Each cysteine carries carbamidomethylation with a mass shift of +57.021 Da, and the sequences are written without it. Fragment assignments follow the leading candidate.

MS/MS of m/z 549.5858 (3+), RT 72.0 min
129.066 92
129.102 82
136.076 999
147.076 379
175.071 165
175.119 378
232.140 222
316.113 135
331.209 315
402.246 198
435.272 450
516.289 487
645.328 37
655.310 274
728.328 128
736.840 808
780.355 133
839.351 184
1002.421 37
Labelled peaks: 175.12 y1 +R; 232.14 y2 +G; 331.21 y3 +V; 402.25 y4 +A; 516.29 y5 +N; 645.33 y6 +E; 655.31 y11++; 736.84 y12++ +Y; 780.36 y13++ +S; 175.07 b2 +SS; 839.35 b7; 1002.42 b8 +Y; 728.33 y12-NH3++; 147.08 a2; 136.08 imm. Y
Peptide: SSYTREDYENAVGR
Reliability: 0.99
Also possible: none close
Mods: none
Calculated mass: 1645.7332 Da
Mass error: +1.4 ppm
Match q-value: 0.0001
From protein: Anthranilate synthase component 1 (trpE, P20579)
Position in protein: 219-232
Observed mass: 1645.736 Da
Stretches of unproven order: T4-D7

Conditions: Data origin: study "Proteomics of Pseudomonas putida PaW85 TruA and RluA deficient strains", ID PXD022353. The sample material stems from Pseudomonas putida KT2440. Sample conditions: strain: PaW85 (KT2440 isogenic); material: whole cells; genotype: truA deletion; medium: M9 glucose + casamino acids; time: mid-log phase. Proteins were subjected to digestion with trypsin. Measured on LTQ Orbitrap XL.